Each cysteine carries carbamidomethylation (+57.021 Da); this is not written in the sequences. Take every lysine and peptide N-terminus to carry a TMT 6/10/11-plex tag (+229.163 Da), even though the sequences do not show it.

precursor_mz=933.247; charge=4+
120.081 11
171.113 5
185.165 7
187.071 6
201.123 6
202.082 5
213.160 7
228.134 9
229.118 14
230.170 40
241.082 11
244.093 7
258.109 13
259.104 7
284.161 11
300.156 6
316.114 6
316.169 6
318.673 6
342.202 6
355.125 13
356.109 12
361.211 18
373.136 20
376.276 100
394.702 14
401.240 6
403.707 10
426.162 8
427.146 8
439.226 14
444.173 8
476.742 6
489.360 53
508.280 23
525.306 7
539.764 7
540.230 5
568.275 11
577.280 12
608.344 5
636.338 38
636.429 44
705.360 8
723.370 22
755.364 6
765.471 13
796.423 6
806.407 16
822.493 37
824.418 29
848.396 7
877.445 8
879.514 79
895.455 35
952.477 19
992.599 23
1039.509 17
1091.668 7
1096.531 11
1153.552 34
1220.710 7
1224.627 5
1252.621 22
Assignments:
- y1+, 376.28
- y6+, 879.51
- y2+, 489.36
- y3+, 636.43
- tag ion, 230.17
- b3+, 636.34
- y5+, 822.49
- b6+, 895.46
- b10+, 1153.55
- b5+, 824.42
- y7+, 992.60
- b2+, 508.28
- b4+, 723.37
- b11+, 1252.62
- int(QED), 373.14
- b7+, 952.48
- b1+, 361.21
- b8+, 1039.51
- b5-H2O+, 806.41
- int(VE), 229.12
- int(QED-H2O), 355.13
- int(QE), 258.11
- y4+, 765.47
- F immonium, 120.08
- b9+, 1096.53
- int(VQ), 228.13
- b6-H2O+, 877.45
- b4-H2O+, 705.36
- int(QEDA), 444.17
- y9+, 1220.71
- int(GSGG), 259.10
- int(LV), 213.16
- y8+, 1091.67
- int(LV-CO), 185.17
- int(GGE), 244.09
- int(DAL), 300.16
- int(VE-CO), 201.12
- int(EDA), 316.11
- int(VSTL), 401.24
- int(LVE), 342.20
- int(ALM), 316.17
- a5+, 796.42
- int(DA), 187.07
- a11+, 1224.63
- int(GSG), 202.08
- a3+, 608.34
- int(AV), 171.11
Suggested sequence: MFQSTAGSGGVQEDALMAVSTLVEVLGGEFLK
Match confidence: 0.99
Modified residues: only the fixed ones
Elemental formula: C159[13C]8H271N37[15N]2O52S2
Matched intensity: 85%
Backbone bonds with an ion: 20 of 31
Protein: Importin subunit beta-1 (KPNB1, Q14974)
Residues: 614-645
Residues the ladder does not order: Q12-V23

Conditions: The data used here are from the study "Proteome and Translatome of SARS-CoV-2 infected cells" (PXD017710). This sample is of Homo sapiens origin. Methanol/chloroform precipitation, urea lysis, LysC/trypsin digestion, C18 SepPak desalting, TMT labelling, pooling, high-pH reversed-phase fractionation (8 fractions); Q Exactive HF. Sample details: run type: fraction series; material: cells; fraction: 7. Protease used: trypsin. The spectra come from Q Exactive HF, and fragmentation was by HCD.